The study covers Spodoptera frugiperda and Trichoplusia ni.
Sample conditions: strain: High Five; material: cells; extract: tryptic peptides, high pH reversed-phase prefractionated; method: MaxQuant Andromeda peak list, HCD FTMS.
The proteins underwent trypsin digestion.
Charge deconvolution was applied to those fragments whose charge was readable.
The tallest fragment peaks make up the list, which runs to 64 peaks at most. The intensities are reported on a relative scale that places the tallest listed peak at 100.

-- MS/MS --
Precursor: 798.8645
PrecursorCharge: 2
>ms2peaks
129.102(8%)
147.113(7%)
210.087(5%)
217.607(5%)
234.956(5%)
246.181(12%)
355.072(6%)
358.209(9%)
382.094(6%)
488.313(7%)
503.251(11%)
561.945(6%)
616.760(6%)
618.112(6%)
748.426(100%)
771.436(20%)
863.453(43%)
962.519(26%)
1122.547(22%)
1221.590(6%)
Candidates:
#1 ESGSNC(+57.02)VDPYLEVK [0.99]
PTMs: carbamidomethylation on C6
Calculated monoisotopic mass: 1595.7137 Da
Precursor mass error: +0.4 ppm
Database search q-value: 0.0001
Source protein: Retinal dehydrogenase 1-like (LOC113500923, A0A7E5WAI0)
Position in protein: 463-476
Observed mass: 1595.714 Da
Ion assignments:
748.43 y6
863.45 y7
962.52 y8
1122.55 y9
246.18 y2
503.25 int PYLE
129.10 y1-18
488.31 y4
147.11 y1